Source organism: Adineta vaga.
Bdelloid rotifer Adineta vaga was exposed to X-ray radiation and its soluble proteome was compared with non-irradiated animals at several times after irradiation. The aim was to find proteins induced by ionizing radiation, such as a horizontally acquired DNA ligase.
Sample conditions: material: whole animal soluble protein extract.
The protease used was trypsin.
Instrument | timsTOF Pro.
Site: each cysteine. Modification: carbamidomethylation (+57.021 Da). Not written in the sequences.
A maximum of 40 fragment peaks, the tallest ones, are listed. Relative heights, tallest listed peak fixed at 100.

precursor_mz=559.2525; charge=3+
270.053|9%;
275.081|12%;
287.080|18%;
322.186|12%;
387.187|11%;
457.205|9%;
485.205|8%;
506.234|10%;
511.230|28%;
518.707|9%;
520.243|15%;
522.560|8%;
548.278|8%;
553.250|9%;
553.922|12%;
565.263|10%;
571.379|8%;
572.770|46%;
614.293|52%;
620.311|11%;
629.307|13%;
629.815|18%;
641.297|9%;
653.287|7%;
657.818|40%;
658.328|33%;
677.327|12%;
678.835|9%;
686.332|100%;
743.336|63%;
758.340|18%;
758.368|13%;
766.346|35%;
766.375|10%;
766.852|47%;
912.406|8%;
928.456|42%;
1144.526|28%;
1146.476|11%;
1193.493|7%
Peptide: GSCGGLSEGKEYEFR
Estimated probability: 0.99
Modifications: only the fixed ones
Formula: C70H106N20O26S
Error: +2.9 ppm
Share of listed intensity explained: 72%
Bonds covered: 9 of 14
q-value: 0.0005
Measured neutral mass: 1674.736 Da
Stretches of unproven order: G1-S2, S7-E8, G9-K10, Y12-E13, F14-R15
Labelled peaks: 686.33: y12^2; 743.34: y5; 614.29: y4; 766.85: y13^2 13C; 572.77: y9^2; 928.46: y7; 657.82: y11^2; 766.35: y13^2; 1144.53: y9; 511.23: y13^3; 287.08: b3-H2O; 520.24: y8-H2O^2; 629.31: y10^2; 677.33: y12-H2O^2; 322.19: y2; 275.08: internal CGG; 620.31: y10-H2O^2; 387.19: internal GLSE; 553.25: precursor-H2O^3